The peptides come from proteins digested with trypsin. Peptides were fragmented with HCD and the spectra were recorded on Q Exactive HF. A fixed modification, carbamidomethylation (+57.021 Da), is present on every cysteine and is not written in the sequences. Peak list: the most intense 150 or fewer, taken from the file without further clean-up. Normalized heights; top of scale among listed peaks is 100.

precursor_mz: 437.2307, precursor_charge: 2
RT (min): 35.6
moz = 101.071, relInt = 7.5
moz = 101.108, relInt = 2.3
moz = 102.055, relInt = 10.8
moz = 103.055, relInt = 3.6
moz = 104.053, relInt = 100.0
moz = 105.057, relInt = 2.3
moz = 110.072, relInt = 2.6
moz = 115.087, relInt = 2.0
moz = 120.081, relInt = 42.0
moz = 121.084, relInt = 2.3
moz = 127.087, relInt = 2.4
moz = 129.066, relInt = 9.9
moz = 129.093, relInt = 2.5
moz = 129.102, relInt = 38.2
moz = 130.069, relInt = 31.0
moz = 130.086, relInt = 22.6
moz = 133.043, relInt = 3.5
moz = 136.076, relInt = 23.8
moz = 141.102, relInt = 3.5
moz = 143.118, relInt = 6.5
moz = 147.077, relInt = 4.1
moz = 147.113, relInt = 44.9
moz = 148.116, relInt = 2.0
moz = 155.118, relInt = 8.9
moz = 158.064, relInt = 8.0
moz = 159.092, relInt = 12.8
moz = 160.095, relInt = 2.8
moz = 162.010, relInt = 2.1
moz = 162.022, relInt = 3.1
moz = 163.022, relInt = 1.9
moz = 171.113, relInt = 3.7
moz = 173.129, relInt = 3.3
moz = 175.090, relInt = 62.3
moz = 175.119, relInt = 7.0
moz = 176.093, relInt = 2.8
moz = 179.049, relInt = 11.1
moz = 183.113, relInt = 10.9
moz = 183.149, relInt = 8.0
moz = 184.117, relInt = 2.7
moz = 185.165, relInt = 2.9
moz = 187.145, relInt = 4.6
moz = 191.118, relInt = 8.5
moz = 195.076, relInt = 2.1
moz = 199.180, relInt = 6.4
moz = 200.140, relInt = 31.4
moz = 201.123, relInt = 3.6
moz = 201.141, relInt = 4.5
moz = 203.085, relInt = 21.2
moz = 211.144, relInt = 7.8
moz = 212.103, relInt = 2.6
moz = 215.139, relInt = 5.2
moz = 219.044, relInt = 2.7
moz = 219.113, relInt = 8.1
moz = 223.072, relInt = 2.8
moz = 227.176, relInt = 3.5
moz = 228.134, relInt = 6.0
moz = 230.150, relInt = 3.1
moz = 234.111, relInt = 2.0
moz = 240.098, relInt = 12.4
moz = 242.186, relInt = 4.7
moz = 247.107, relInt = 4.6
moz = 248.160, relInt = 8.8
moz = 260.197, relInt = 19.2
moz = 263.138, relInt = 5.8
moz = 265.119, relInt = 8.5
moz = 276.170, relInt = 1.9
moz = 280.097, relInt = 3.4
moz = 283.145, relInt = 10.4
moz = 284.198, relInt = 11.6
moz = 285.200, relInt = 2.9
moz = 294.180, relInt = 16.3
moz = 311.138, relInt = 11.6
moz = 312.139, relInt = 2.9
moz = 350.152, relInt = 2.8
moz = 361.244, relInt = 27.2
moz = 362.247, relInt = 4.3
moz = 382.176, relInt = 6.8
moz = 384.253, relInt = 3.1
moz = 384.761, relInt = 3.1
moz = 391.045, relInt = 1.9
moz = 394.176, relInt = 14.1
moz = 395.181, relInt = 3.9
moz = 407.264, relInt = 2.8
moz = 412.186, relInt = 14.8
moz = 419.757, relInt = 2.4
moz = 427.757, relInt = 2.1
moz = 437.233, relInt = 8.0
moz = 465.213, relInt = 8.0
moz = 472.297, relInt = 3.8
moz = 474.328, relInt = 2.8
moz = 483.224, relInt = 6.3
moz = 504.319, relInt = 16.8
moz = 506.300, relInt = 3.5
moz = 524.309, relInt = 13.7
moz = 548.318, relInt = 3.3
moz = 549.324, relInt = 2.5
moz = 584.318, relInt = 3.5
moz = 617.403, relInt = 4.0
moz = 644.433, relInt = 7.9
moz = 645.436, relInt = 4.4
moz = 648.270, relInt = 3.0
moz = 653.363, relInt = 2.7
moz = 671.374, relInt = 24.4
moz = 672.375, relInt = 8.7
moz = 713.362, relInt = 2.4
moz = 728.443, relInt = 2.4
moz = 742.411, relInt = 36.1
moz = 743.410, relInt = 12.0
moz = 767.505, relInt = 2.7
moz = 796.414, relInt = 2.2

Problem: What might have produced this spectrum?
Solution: MAFYTLK, 0.99

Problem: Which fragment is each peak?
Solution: imm K = 101.108, imm M = 104.053, imm M isotope = 105.057, imm F = 120.081, imm F isotope = 121.084, y1-18 = 129.102, y1-17 = 130.086, imm Y = 136.076, y1 = 147.113, y1 isotope = 148.116, a2 = 175.090, a2 isotope = 176.093, int TL-28 = 187.145, int AF-28 = 191.118, b2 = 203.085, int TL = 215.139, int AF = 219.113, y2-18 = 242.186, int YT-18 = 247.107, y2 = 260.197, int YT = 265.119, int FY-28 = 283.145, int FY = 311.138, int FY isotope = 312.139, b3 = 350.152, y3 = 361.244, y3 isotope = 362.247, int AFY = 382.176, int FYT-18 = 394.176, int FYT-18 isotope = 395.181, int FYT = 412.186, p^2 = 437.233, int AFYT = 483.224, y4-18 = 506.300, y4 = 524.309, y5-18 = 653.363, y5 = 671.374, y5 isotope = 672.375, y6 = 742.411, y6 isotope = 743.410